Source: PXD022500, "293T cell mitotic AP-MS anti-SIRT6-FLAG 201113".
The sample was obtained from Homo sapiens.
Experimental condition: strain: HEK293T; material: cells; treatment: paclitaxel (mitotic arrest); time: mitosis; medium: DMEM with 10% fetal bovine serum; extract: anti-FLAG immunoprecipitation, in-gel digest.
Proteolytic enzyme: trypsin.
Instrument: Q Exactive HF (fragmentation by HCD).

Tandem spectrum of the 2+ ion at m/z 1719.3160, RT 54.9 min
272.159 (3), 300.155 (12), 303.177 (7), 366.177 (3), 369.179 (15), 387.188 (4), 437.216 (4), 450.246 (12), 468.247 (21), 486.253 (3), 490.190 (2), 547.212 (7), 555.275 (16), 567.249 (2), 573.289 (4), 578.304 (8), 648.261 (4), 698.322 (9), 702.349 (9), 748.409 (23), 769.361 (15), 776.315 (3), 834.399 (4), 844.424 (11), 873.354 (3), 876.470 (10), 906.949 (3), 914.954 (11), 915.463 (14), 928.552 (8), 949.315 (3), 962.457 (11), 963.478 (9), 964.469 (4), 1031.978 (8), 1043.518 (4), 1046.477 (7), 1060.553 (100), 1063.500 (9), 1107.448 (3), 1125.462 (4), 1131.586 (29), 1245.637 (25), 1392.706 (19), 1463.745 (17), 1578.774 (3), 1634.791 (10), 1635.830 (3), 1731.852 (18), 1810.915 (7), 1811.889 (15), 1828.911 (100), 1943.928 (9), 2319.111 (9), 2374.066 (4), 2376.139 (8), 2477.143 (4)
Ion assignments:
y9: 1060.553
y17: 1828.911
y10: 1131.586
y11: 1245.637
y6: 748.409
b4-H2O: 468.247
y12: 1392.706
y16: 1731.852
y13: 1463.745
b5-H2O: 555.275
y17-NH3: 1811.889
b3-H2O: 369.179
y17²⁺ 13C: 915.463
y3: 450.246
b2: 300.155
y17²⁺: 914.954
b8: 962.457
y15: 1634.791
y7: 876.470
y18: 1943.928
y18-H2O²⁺: 963.478
b6-H2O: 702.349
b9: 1063.500
y4: 578.304
y17-H2O: 1810.915
y2: 303.177
b9-NH3: 1046.477
b7: 834.399
b3: 387.188
y9-NH3: 1043.518
internal-PPGNA: 437.216
b5: 573.289
b4: 486.253
internal-PPGN: 366.177
a2: 272.159
internal-PYND: 490.190
Plausible peptides: {"[+57.0215]-LESVSFNQTGPYNDPPGNAFNAPSQGLQFQR": 0.60, "LE[+57.0215]SVSFNQTGPYNDPPGNAFNAPSQGLQFQR": 0.10}
Localization is not certain.